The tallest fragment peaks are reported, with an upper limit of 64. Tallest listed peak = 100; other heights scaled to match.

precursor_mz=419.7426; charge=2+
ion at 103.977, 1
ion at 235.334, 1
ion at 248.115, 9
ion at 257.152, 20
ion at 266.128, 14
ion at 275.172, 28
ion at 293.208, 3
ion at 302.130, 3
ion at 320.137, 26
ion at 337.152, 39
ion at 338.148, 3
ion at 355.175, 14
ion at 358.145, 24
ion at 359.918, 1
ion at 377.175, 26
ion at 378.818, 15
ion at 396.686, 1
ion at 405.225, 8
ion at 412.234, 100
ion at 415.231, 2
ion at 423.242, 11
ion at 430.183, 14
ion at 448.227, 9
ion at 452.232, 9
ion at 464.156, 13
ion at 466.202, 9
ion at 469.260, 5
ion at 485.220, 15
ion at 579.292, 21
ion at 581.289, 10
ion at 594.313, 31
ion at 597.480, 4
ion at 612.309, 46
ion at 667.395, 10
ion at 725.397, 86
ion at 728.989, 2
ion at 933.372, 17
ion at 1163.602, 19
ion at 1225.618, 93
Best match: LIEAHQK
Posterior probability: 85%
Competing matches: none of these (15%)
Calculated monoisotopic mass: 837.4709 Da
Precursor mass error: -0.2 ppm
Intensity explained: 39%
Neutral mass: 837.471 Da
Annotated peaks: y2 +QK at 275.172, y3 +H at 412.234, y5 +EA at 612.309, y6 +I at 725.397, EAH-H2O internal at 320.137, EAH internal at 338.148, EAHQ internal at 466.202

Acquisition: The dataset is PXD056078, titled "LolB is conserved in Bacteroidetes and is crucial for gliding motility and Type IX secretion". Species of origin: Flavobacterium johnsoniae. The proteins underwent trypsin digestion. The mass spectrometer was timsTOF Pro.